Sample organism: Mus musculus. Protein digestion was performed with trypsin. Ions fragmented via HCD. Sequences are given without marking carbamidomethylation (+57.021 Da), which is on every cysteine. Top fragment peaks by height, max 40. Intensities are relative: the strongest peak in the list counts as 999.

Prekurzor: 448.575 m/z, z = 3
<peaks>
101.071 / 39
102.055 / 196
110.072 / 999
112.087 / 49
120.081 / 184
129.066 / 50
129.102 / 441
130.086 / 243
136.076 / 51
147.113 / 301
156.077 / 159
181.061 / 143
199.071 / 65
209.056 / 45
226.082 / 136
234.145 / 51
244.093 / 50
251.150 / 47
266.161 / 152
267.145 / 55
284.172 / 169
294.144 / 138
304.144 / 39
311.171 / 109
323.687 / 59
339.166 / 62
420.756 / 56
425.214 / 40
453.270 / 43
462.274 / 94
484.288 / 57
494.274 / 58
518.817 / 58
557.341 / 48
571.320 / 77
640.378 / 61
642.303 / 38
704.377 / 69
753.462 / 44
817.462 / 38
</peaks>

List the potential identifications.
1. ENIM[Oxidation]RLSSLHK	99%

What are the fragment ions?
[(102.055, "a1"), (110.072, "imm. H"), (112.087, "imm. R-NH3"), (129.102, "y1-H2O"), (130.086, "y1-NH3"), (147.113, "y1"), (226.082, "b2-H2O"), (244.093, "b2"), (251.150, "int. LH"), (266.161, "y2-H2O"), (267.145, "y2-NH3"), (284.172, "y2"), (304.144, "int. M[Oxidation]R"), (339.166, "b3-H2O"), (420.756, "y7^2"), (425.214, "int. SSLH"), (462.274, "y8-CH4SO^2"), (484.288, "y4"), (494.274, "y8^2"), (571.320, "y5"), (642.303, "b5-H2O")]

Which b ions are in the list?
b2.

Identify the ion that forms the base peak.
The peak at m/z 110.072 is imm. H: the immonium ion of histidine.

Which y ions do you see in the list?
y1, y2, y4, y5, y7 and y8.

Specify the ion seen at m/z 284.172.
The identity of the m/z 284.172 peak is y2: the last 2 residues (HK), charge 1+.